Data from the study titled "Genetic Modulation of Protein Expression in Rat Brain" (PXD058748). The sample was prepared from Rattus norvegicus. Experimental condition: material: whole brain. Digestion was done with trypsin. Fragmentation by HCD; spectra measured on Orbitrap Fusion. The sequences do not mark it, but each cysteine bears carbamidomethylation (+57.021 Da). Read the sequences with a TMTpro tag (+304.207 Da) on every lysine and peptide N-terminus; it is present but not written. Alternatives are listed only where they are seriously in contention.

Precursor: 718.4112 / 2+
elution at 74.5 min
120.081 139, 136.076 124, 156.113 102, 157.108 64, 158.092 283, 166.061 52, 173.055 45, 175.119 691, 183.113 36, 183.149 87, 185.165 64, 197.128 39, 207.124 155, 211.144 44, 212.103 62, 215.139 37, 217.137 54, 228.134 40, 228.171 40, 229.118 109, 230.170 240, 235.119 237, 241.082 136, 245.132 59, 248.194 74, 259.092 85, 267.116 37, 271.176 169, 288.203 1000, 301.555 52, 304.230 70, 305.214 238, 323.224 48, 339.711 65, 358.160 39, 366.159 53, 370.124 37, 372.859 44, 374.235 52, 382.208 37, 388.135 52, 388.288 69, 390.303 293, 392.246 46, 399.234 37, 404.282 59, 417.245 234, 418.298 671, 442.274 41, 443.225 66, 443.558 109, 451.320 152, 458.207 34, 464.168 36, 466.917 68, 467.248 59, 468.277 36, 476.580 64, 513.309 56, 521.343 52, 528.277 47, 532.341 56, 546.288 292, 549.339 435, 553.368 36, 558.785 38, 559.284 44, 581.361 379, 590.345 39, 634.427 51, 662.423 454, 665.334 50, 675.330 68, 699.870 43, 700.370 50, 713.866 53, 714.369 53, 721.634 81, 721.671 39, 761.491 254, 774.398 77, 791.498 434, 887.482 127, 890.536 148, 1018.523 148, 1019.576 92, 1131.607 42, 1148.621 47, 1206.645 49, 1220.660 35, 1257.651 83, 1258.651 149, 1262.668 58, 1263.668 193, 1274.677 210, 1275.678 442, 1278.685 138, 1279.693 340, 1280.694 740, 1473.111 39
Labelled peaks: {"y1 +R": 175.119, "y2 +L": 288.203, "y3 +E": 417.245, "y4 +E": 546.288, "y5 +E": 675.330, "y6 +V": 774.398, "y7 +L": 887.482, "y8 +M": 1018.523, "b1 +L": 418.298, "b2 +M": 549.339, "b3 +L": 662.423, "b4 +V": 761.491, "b5 +E": 890.536, "b6 +E": 1019.576, "b7 +E": 1148.621, "y1-H2O": 157.108, "y1-NH3": 158.092, "y2-NH3": 271.176, "y3-H2O": 399.234, "y4-H2O": 528.277, "a1": 390.303, "a2": 521.343, "a3": 634.427, "internal ML-CO": 217.137, "internal VE": 229.118, "internal EE-H2O": 241.082, "internal ML": 245.132, "internal EE": 259.092, "internal VEE": 358.160, "internal EEE-H2O": 370.124, "internal EEE": 388.135, "tag ion": 305.214}
Peptide: LMLVEEELR
Confidence: 99%
Could also be: none
Monoisotopic mass: 1434.8077 Da | Precursor error: +0.1 ppm | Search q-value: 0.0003 | Taxon: Rattus norvegicus